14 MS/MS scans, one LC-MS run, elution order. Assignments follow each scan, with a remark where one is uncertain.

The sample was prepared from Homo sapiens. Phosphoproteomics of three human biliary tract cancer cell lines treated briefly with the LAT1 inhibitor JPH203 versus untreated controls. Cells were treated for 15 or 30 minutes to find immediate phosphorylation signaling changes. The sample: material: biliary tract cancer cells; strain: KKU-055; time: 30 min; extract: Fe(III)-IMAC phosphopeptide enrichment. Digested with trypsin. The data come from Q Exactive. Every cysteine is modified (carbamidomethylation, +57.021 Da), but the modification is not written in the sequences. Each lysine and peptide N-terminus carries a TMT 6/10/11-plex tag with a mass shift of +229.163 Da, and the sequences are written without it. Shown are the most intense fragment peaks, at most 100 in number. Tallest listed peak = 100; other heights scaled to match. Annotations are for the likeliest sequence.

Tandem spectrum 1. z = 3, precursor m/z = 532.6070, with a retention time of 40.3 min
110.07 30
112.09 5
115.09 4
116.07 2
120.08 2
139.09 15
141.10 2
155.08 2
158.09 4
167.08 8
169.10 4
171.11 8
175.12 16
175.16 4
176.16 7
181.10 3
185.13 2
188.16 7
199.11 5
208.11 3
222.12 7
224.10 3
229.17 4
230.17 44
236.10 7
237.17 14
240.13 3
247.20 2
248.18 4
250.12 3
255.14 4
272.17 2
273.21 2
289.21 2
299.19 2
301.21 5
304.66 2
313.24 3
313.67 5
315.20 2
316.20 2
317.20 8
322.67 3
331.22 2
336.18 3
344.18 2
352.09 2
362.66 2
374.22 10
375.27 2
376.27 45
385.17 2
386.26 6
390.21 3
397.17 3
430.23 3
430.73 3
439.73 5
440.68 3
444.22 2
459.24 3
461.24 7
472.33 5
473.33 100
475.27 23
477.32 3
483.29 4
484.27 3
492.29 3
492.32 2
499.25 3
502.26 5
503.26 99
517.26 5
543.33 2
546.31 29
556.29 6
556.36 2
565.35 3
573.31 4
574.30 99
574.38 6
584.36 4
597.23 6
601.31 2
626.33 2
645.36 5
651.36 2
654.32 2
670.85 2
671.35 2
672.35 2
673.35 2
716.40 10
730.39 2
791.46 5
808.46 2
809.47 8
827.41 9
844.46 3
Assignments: y1 +K at 376.27, y2 +P at 473.33, y2^2 at 237.17, y3 +T at 574.38, b1 +S at 317.20, b2 +G at 374.22, b3 +E at 503.26, b4 +A at 574.30, b5 +P at 671.35, y3-H2O at 556.36, b4-H2O at 556.29, b7-H3PO4 at 827.41, a1 at 289.21, a3 at 475.27, a4 at 546.31, int(AP-CO) at 141.10, int(AP) at 169.10, int(PT-CO) at 171.11, int(PT-H2O) at 181.10, int(PT) at 199.11, int(PSS[Phospho]) at 352.09, tag ion at 230.17
Sequences that fit: {"SGEAPSS[Phospho]PTPK": 0.80, "SGEAPS[Phospho]SPTPK": 0.20}

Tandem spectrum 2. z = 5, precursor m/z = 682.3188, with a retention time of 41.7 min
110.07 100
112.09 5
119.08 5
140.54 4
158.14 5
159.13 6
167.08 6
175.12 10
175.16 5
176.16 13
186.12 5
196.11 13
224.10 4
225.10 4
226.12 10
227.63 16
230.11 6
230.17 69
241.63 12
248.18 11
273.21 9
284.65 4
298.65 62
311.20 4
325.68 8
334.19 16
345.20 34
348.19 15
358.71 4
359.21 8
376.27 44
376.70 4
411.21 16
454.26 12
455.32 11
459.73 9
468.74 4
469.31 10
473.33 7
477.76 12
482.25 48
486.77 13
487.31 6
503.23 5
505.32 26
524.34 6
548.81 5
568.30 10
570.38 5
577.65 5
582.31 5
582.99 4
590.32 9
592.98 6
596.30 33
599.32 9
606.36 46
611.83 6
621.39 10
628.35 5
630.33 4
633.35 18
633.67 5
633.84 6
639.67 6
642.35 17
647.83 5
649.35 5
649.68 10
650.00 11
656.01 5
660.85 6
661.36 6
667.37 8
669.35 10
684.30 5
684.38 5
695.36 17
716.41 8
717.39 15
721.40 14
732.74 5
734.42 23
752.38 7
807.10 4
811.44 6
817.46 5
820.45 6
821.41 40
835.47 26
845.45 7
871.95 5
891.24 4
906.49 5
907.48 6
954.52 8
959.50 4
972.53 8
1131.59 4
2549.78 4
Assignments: y1 +K at 376.27, y2 +E at 505.32, y3 +T at 606.36, y4 +Q at 734.42, y5 +T at 835.47, y6 +H at 972.53, y6^2 at 486.77, y8^2 +PQ at 599.32, b1 +D at 345.20, b2 +H at 482.25, b2^2 at 241.63, b3 +N at 596.30, b3^2 at 298.65, b4 +V at 695.36, b4^2 at 348.19, b5 +G at 752.38, b5^2 at 376.70, y2-H2O at 487.31, y4-H2O at 716.41, y4-NH3 at 717.39, y4-H2O^2 at 358.71, y5-H2O at 817.46, y6-H2O at 954.52, y6-H2O^2 at 477.76, y8-H2O^2 at 590.32, y9-H3PO4^2 at 633.84, y10-H3PO4^2 at 669.35, b6-H3PO4 at 821.41, b6-H3PO4^2 at 411.21, b7-H3PO4^2 at 459.73, a2 at 454.26, a3 at 568.30, a4 at 667.37, int(PQ) at 226.12, int(TQ) at 230.11, int(PK) at 455.32, imm(H) at 110.07, tag ion at 230.17
Sequences that fit: {"DHNVGS[Phospho]PPKS[Phospho]PTHAS[Phospho]PQHTQTEK": 0.75, "DHNVGS[Phospho]PPKSPT[Phospho]HAS[Phospho]PQHTQTEK": 0.25}

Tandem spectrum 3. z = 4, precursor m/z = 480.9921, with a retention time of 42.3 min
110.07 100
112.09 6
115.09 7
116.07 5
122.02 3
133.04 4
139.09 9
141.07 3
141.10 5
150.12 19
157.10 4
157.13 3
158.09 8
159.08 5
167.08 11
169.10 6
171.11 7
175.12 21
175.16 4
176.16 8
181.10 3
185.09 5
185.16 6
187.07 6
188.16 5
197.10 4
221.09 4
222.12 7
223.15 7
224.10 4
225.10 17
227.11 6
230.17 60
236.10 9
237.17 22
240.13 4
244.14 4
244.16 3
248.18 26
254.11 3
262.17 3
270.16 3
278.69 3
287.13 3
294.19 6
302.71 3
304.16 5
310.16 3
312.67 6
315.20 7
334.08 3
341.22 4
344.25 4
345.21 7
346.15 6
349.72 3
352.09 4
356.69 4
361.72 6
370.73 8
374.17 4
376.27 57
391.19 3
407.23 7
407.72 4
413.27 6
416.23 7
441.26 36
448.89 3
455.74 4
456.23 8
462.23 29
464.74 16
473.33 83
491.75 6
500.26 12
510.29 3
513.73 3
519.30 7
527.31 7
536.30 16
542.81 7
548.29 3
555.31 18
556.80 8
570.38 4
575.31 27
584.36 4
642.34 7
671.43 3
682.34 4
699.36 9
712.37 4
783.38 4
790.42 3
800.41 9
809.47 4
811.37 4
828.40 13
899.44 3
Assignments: y1 +K at 376.27, y2 +P at 473.33, y2^2 at 237.17, y4 +PT at 671.43, b2 +PN at 441.26, b3 +N at 555.31, b4 +S at 642.34, b5 +G at 699.36, b6 +E at 828.40, b7 +A at 899.44, y3-H2O^2 at 278.69, y5-H3PO4^2 at 370.73, b5-NH3 at 682.34, b6-NH3 at 811.37, a2 at 413.27, a3 at 527.31, a6 at 800.41, int(PSS[Phospho]-H2O) at 334.08, int(PSS[Phospho]) at 352.09, tag ion at 230.17
Sequences that fit: {"PNNSGEAPSS[Phospho]PTPK": 0.75, "PNNSGEAPSSPT[Phospho]PK": 0.20, "PNNSGEAPS[Phospho]SPTPK": 0.05}

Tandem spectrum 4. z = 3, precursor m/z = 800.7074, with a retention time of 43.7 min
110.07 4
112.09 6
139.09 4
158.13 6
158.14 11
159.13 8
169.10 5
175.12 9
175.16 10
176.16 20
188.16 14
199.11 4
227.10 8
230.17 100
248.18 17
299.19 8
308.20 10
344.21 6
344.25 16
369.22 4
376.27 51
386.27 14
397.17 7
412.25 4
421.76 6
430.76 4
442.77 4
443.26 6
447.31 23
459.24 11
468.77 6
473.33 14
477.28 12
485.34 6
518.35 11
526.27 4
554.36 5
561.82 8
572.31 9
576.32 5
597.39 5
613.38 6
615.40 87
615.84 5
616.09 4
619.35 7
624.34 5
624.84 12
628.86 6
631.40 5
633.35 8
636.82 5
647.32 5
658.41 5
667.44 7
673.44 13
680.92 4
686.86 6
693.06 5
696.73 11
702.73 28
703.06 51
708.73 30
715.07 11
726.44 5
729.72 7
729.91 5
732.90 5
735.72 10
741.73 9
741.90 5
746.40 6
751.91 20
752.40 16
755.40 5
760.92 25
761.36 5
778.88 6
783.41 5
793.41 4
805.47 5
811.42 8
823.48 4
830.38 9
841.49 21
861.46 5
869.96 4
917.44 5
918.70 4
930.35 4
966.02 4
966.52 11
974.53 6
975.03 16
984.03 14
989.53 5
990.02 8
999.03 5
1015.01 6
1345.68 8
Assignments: y1 +K at 376.27, y2 +A at 447.31, y3 +A at 518.35, y4 +P at 615.40, y4^2 at 308.20, y6 +PE at 841.49, b1 +R at 386.27, b2 +V at 485.34, y4-H2O at 597.39, y5-H2O at 726.44, y6-H2O at 823.48, y6-H2O^2 at 412.25, b3-H3PO4 at 554.36, b6-H3PO4^2 at 442.77, b7-H3PO4^2 at 526.27, a3 at 624.34, imm(R-NH3) at 112.09, tag ion at 230.17
Sequences that fit: {"RVS[Phospho]SSRS[Phospho]VSGS[Phospho]PEPAAK": 0.30, "RVSS[Phospho]SRS[Phospho]VSGS[Phospho]PEPAAK": 0.20, "RVSSS[Phospho]RS[Phospho]VSGS[Phospho]PEPAAK": 0.15, "RVS[Phospho]SSRS[Phospho]VS[Phospho]GSPEPAAK": 0.05, "none of these": 0.30}

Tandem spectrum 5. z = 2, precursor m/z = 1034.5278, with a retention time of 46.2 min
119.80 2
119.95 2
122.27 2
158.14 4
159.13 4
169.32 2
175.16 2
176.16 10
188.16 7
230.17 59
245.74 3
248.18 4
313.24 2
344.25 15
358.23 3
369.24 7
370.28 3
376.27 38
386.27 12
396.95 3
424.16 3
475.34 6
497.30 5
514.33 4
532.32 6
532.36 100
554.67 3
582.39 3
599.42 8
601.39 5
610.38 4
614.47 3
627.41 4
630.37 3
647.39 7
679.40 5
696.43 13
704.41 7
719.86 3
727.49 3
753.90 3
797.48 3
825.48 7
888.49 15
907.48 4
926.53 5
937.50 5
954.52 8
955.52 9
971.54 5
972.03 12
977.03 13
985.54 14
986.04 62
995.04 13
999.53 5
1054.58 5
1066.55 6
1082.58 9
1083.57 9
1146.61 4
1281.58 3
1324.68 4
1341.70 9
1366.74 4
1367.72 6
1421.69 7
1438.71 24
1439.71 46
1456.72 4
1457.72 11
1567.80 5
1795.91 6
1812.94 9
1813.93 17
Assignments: y1 +K at 376.27, y2 +V at 475.34, y3 +G at 532.36, y4 +N[Deamidated] at 647.39, y5 +G at 704.41, y7 +PS at 888.49, b1 +R at 386.27, b2 +Q at 514.33, b3 +L at 627.41, y4-NH3 at 630.37, y8-NH3 at 999.53, b2-NH3 at 497.30, b3-NH3 at 610.38, b4-H3PO4 at 696.43, b5-H3PO4 at 825.48, b6-H3PO4 at 954.52, b7-H3PO4 at 1082.58, b11-H3PO4 at 1438.71, b11-H3PO4^2 at 719.86, a3 at 599.42, precursor-H3PO4^2 at 985.54, tag ion at 230.17, b6-H3PO4 13C at 955.52, b7-H3PO4 13C at 1083.57
Sequences that fit: {"RQLS[Phospho]EEQPSGN[Deamidated]GVK": 0.90}
Calculated monoisotopic mass: 2067.0403 Da | Explained intensity: 50%

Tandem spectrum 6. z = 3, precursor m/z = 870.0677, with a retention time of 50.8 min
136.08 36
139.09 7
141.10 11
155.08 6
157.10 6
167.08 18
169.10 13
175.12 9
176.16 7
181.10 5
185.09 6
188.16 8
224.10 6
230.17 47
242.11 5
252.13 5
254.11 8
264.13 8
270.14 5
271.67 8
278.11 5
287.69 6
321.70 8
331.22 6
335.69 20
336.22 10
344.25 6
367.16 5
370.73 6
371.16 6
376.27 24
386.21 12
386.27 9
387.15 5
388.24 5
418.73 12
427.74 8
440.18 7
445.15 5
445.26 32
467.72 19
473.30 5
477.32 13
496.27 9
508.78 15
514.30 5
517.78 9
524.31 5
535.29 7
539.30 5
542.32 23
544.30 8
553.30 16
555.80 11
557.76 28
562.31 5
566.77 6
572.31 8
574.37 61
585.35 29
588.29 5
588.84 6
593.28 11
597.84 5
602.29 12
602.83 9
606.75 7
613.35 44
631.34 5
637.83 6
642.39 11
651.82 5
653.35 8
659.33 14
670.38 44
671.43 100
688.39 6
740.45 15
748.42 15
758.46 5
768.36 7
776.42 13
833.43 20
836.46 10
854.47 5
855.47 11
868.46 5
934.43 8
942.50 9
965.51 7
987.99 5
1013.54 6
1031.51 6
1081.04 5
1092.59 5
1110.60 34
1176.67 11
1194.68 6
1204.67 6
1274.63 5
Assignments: y1 +K at 376.27, y2 +T at 477.32, y3 +P at 574.37, y3^2 at 287.69, y4 +P at 671.43, y4^2 at 336.22, b1 +R at 386.27, b2 +S at 473.30, b4 +S[Phospho]Q at 768.36, y5-H3PO4 at 740.45, y5-H3PO4^2 at 370.73, y6-H3PO4 at 855.47, y7-H3PO4 at 942.50, y8-H3PO4 at 1013.54, y9-H3PO4 at 1110.60, y9-H3PO4^2 at 555.80, b3-H3PO4 at 542.32, b3-H3PO4^2 at 271.67, b4-H3PO4 at 670.38, b4-H3PO4^2 at 335.69, b6-H3PO4 at 934.43, b6-H3PO4^2 at 467.72, b8-H3PO4^2 at 566.77, b8-H2O^2 at 606.75, b9-H3PO4^2 at 602.29, b10-H3PO4^2 at 651.82, int(PTA-H2O) at 252.13, int(PTA) at 270.14, int(PASD) at 371.16, tag ion at 230.17
Sequences that fit: {"RSS[Phospho]QPS[Phospho]PTAVPASDS[Phospho]PPTK": 0.55, "RS[Phospho]SQPS[Phospho]PTAVPASDS[Phospho]PPTK": 0.15, "RSS[Phospho]QPSPT[Phospho]AVPASDS[Phospho]PPTK": 0.15, "RSS[Phospho]QPS[Phospho]PTAVPAS[Phospho]DSPPTK": 0.05}

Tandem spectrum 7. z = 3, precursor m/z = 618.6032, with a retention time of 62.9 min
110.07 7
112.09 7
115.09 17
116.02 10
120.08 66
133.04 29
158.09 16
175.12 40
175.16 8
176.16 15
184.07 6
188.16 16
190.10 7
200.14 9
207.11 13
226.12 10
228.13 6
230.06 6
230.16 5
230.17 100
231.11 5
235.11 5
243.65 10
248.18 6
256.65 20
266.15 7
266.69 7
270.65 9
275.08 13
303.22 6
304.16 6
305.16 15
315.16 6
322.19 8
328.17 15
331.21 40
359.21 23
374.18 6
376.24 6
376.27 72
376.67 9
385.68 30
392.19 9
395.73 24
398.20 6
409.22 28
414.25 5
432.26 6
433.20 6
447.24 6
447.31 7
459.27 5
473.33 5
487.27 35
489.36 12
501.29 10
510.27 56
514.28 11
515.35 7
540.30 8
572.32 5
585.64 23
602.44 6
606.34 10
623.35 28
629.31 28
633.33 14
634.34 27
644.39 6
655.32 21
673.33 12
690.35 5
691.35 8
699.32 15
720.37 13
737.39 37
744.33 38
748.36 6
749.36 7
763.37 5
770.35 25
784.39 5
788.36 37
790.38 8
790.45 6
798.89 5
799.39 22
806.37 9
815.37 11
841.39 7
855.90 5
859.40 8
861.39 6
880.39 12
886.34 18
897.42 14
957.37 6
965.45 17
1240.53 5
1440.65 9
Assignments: y1 +R at 175.12, y2 +F at 322.19, y3 +S at 409.22, y4 +T at 510.27, y5 +L at 623.35, y6 +N at 737.39, y7 +C at 897.42, b1 +T at 331.21, b2 +T at 432.26, b6 at 886.34, b7 +A at 957.37, y1-NH3 at 158.09, y2-NH3 at 305.16, y3-NH3 at 392.19, y6-NH3 at 720.37, y7-NH3 at 880.39, b2-H2O at 414.25, b3-H3PO4 at 501.29, b5-H3PO4 at 673.33, b6-H3PO4 at 788.36, b7-H3PO4 at 859.40, a1 at 303.22, imm(R-NH3) at 112.09, imm(F) at 120.08, imm(C(cam)) at 133.04, tag ion at 230.17
Sequences that fit: {"TTS[Phospho]GDDACNLTSFR": 0.95}
Calculated monoisotopic mass: 1852.7865 Da | Explained intensity: 41%

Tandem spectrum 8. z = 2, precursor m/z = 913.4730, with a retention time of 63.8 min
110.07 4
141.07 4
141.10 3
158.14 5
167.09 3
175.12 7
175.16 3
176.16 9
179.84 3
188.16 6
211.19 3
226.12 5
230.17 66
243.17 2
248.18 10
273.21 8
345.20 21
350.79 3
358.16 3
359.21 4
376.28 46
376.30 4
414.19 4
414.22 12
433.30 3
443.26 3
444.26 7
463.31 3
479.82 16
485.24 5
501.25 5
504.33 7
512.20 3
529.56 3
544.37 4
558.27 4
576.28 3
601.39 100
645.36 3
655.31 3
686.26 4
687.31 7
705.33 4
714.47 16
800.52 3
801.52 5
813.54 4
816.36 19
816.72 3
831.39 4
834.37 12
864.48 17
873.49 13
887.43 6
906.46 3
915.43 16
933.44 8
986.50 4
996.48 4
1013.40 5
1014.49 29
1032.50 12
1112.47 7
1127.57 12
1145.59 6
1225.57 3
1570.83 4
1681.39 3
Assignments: y1 +K at 376.28, y2 +Q at 504.33, y3 +P at 601.39, y4 +I at 714.47, y5 +V at 813.54, b1 +D at 345.20, b2 +S[Phospho] at 512.20, b7 at 1013.40, b8 +V at 1112.47, b2-H3PO4 at 414.22, b3-H3PO4 at 501.25, b4-H3PO4 at 558.27, b5-H3PO4 at 687.31, b6-H3PO4 at 816.36, b7-H3PO4 at 915.43, b8-H3PO4 at 1014.49, b9-H3PO4 at 1127.57, precursor-H3PO4^2 at 864.48, int(PQ) at 226.12, int(EEV) at 358.16, tag ion at 230.17
Sequences that fit: {"DS[Phospho]SGEEVVIPQK": 0.98}
Calculated monoisotopic mass: 1824.9276 Da | Explained intensity: 63% | Cleavage: one end was not made by the enzyme

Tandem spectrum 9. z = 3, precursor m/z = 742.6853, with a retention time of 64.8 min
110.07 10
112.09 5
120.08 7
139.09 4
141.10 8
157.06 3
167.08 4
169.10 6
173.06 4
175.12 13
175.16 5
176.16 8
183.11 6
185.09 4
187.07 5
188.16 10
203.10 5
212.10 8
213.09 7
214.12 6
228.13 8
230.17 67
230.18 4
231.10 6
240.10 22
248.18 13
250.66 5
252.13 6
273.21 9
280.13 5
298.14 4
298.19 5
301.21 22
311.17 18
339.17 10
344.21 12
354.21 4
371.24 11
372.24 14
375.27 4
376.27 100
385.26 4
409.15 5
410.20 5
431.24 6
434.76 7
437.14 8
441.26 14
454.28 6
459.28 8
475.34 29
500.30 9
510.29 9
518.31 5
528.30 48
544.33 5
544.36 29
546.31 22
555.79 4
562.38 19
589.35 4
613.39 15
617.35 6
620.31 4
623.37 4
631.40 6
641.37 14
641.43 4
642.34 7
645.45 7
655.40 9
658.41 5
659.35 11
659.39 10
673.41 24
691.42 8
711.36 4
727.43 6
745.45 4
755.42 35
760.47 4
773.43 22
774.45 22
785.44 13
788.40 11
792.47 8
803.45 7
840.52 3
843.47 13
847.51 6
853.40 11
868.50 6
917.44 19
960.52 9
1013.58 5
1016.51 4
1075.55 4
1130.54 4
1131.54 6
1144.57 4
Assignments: y1 +K at 376.27, y2 +V at 475.34, y3 +S at 562.38, y4 +E at 691.42, y5 +T at 792.47, b1 +A at 301.21, b2 +A at 372.24, b3 +S at 459.28, b6 +S[Phospho]LN at 853.40, y3-H2O at 544.36, y4-H2O at 673.41, y5-H2O at 774.45, y7-H2O at 960.52, y8-H2O at 1075.55, b3-H2O at 441.26, b4-H3PO4 at 528.30, b5-H3PO4 at 641.37, b6-H3PO4 at 755.42, b7-H3PO4 at 868.50, a1 at 273.21, int(N[Deamidated]G) at 173.06, int(GE) at 187.07, int(ET-CO) at 203.10, int(ET-H2O) at 213.09, int(LN) at 228.13, int(ET) at 231.10, tag ion at 230.17
Sequences that fit: {"AASS[Phospho]LNLS[Phospho]N[Deamidated]GETESVK": 0.30, "AASSLNLS[Phospho]NGET[Phospho]ESVK isolated at M+1": 0.20, "AASS[Phospho]LNLS[Phospho]NGETESVK isolated at M+1": 0.20, "AASS[Phospho]LNLSNGET[Phospho]ESVK isolated at M+1": 0.05, "none of these": 0.25}

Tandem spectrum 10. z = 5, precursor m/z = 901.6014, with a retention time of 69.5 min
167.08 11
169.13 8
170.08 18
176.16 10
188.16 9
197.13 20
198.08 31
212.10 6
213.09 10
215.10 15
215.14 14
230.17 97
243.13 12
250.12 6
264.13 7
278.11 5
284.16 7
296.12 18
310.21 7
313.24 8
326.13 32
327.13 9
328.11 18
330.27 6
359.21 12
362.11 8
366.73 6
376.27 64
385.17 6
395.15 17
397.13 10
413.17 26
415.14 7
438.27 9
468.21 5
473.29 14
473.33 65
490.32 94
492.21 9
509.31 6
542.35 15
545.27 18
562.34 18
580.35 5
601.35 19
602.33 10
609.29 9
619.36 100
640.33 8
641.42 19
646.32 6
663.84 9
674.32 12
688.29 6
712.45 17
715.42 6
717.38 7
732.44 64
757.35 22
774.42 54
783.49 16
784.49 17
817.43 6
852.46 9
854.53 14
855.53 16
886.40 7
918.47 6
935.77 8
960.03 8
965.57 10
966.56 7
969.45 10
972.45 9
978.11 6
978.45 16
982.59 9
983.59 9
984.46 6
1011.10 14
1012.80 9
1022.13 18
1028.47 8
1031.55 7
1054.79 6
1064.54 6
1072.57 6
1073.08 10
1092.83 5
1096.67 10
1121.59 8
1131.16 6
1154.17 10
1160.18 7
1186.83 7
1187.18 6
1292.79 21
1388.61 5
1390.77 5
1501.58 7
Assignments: y1 +K at 376.27, y2 +N at 490.32, y3 +E at 619.36, y4 +L at 732.44, y4^2 at 366.73, b1 +E at 359.21, b3 +GE at 545.27, b4 +E at 674.32, y2-NH3 at 473.29, y3-H2O at 601.35, y3-NH3 at 602.33, y4-NH3 at 715.42, b5-H3PO4 at 757.35, b6-H3PO4 at 886.40, a4 at 646.32, int(PND) at 327.13, tag ion at 230.17
Sequences that fit: {"EGEET[Phospho]EGS[Phospho]EEDDKENDKTEEMPNDSVLENK isolated at M+1": 0.45, "EGEET[Phospho]EGSEEDDKENDKT[Phospho]EEMPNDSVLENK isolated at M+1": 0.10, "EGEET[Phospho]EGSEEDDKENDKTEEMPNDS[Phospho]VLENK isolated at M+1": 0.10, "EGEETEGS[Phospho]EEDDKENDKT[Phospho]EEMPNDSVLENK isolated at M+1": 0.05, "none of these": 0.30}

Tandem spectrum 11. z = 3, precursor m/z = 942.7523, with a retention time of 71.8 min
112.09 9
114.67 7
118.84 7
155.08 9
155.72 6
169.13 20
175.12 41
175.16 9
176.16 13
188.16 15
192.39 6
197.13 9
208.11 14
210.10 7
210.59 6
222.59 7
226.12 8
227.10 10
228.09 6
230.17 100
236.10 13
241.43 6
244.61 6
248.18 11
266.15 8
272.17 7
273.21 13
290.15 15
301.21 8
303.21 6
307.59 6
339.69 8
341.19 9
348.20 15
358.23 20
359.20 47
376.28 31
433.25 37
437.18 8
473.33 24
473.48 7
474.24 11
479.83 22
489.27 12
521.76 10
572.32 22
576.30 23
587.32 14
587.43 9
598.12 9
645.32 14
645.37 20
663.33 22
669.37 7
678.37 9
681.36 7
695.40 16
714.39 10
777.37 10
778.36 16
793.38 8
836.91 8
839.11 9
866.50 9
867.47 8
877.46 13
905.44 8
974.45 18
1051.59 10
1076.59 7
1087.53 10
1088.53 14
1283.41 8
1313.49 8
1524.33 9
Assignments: no assignments
Sequences that fit: not identified

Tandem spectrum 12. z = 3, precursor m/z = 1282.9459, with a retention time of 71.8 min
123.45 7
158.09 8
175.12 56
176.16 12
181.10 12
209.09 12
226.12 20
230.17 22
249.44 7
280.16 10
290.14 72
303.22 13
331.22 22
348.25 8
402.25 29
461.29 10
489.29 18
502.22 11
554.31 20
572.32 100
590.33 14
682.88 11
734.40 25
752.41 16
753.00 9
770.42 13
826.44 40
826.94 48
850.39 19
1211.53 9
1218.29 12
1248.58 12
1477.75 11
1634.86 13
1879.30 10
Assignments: y1 +R at 175.12, y2 +D at 290.14, y4 +PD at 502.22, y12^2 at 682.88, y15^2 +GET at 826.44, b1 +T at 331.22, b2 +A at 402.25, b3 +S at 489.29, b4 +T at 590.33, y1-NH3 at 158.09, y15-NH3 at 1634.86, b4-H2O at 572.32, b6-H3PO4 at 770.42, b6-H2O at 850.39, a1 at 303.22, a3 at 461.29, int(PQ) at 226.12, tag ion at 230.17, y15^2 13C at 826.94
Sequences that fit: {"TASTPT[Phospho]PPQT[Phospho]GGGLEPQAN[Deamidated]GETPQVAVIVRPDDR": 0.75, "TASTPT[Phospho]PPQTGGGLEPQANGET[Phospho]PQVAVIVRPDDR isolated at M+1": 0.05, "none of these": 0.20}

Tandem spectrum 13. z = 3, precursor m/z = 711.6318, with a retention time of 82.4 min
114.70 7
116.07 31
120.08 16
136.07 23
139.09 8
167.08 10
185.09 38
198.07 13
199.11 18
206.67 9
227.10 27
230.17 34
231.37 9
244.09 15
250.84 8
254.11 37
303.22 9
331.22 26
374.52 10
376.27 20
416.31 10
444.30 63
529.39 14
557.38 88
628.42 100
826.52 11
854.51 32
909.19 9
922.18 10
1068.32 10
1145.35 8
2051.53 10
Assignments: y1 +P at 116.07, b1 +T at 331.22, b2 +L at 444.30, b3 +L at 557.38, b4 +A at 628.42, b6 +PE at 854.51, y2-H3PO4 at 185.09, a1 at 303.22, a2 at 416.31, a3 at 529.39, a6 at 826.52, int(PE-CO) at 199.11, int(PE) at 227.10, int(NE) at 244.09, tag ion at 230.17
Sequences that fit: {"TLLAPEMEDNEMSCS[Phospho]P": 0.85, "TLLAPEMEDNEMS[Phospho]CSP": 0.05}
Calculated monoisotopic mass: 2131.8716 Da | Explained intensity: 70% | Cleavage: one end was not made by the enzyme

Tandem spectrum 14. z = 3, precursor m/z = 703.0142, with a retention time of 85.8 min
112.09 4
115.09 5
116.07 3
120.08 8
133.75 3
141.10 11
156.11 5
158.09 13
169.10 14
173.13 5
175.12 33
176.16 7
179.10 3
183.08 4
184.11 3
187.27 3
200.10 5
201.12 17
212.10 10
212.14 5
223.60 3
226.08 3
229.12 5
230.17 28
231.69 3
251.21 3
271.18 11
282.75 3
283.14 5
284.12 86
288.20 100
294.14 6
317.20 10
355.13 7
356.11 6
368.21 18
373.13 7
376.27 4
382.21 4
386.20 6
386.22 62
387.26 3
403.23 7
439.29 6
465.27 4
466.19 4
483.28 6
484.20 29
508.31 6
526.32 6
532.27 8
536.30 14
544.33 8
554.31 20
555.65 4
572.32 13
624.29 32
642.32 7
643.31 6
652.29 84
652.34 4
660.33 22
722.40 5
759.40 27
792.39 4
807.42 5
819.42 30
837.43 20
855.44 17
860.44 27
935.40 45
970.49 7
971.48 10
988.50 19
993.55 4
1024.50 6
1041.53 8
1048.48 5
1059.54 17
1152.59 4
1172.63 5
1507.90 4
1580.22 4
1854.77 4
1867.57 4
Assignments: y1 +R at 175.12, y2 +L at 288.20, y3 +D at 403.23, y4 +E at 532.27, y5 +Q at 660.33, y6 +V at 759.40, y7 +T at 860.44, y8 +Q at 988.50, y9 +A at 1059.54, y10 +I at 1172.63, b1 +S at 317.20, b2 +S[Phospho] at 484.20, b4 +PA at 652.29, b7 +PAD at 935.40, b8 +I at 1048.48, y1-NH3 at 158.09, y2-NH3 at 271.18, y3-NH3 at 386.20, y5-H2O at 642.32, y5-NH3 at 643.31, y8-H2O at 970.49, y8-NH3 at 971.48, y9-H2O at 1041.53, b2-H3PO4 at 386.22, b2-H2O at 466.19, b3-H3PO4 at 483.28, b4-H3PO4 at 554.31, b6-H3PO4 at 722.40, b7-H3PO4 at 837.43, a4 at 624.29, int(PA-CO) at 141.10, int(PA) at 169.10, int(TV-CO) at 173.13, int(AQ) at 200.10, int(TV) at 201.12, int(DI) at 229.12, int(PAD) at 284.12, int(QED-H2O) at 355.13, int(QED) at 373.13, imm(R-NH3) at 112.09, tag ion at 230.17
Sequences that fit: {"SS[Phospho]PAPADIAQTVQEDLR": 0.98}
Calculated monoisotopic mass: 2106.0197 Da | Explained intensity: 75% | Cleavage: one end was not made by the enzyme